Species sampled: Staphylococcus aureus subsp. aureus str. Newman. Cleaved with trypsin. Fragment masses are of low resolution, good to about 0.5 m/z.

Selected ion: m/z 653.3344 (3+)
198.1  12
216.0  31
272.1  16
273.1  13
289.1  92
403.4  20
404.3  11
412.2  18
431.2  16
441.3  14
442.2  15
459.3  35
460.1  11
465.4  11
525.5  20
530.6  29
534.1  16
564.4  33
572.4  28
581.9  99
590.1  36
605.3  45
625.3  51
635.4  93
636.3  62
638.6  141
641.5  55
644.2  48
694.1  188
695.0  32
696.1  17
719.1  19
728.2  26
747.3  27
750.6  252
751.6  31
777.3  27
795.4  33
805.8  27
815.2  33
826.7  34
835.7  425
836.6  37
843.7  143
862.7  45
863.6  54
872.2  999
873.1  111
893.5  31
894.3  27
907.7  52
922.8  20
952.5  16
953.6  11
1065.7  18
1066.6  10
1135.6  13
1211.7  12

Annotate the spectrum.
289.1 -> y2 | 590.1 -> y9++ | 694.1 -> y11++ | 750.6 -> y12++ | 843.7 -> y13++ | 872.2 -> y14++ | 581.9 -> y14+++ | 907.7 -> y15++ | 216.0 -> b2 | 459.3 -> b4 | 572.4 -> b5 | 893.5 -> b8 | 1135.6 -> b10 | 835.7 -> b14++ | 625.3 -> b6-H2O | 460.1 -> b4 M+1

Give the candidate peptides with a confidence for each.
(cam)-SAGWIAHILEQYKDNR [85%]; or anything else [15%]

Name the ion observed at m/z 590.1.
The ion at m/z 590.1 is y9++, corresponding to the last 9 residues (ILEQYKDNR), charge 2+.

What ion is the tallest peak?
Peak m/z 872.2 -> y14++: the last 14 residues (GWIAHILEQYKDNR), charge 2+.

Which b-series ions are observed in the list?
b2, b4, b5, b8, b10 and b14.